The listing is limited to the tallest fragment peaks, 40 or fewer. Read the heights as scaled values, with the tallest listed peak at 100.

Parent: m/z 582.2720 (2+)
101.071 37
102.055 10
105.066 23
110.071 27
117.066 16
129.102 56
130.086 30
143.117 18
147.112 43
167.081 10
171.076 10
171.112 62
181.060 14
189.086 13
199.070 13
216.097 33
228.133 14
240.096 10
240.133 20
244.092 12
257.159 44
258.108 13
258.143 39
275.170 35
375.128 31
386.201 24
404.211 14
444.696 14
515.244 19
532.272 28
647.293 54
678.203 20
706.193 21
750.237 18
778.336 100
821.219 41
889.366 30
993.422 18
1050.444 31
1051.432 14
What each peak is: 532.272 (y4), 647.293 (y5), 258.143 (b2), 386.201 (y3-NH3), 515.244 (y4-NH3), 889.366 (y7-NH3), 444.696 (y7-H2O 2+), 240.133 (b2-H2O), 101.071 (Q immonium), 102.055 (E immonium)
Likeliest peptide: KEMQDELDR (prob. 85%); else KEQMDELDR (prob. 5%)
The peaks leave doubt about the order of one residue pair.
Mods: none
Elemental formula: C46H78N14O19S
Theoretical neutral mass: 1162.5288 Da
Explained intensity: 26%
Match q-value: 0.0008

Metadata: Digest: trypsin. Instrument for these spectra: Q Exactive. Note that fragments of known charge are reported as if singly charged.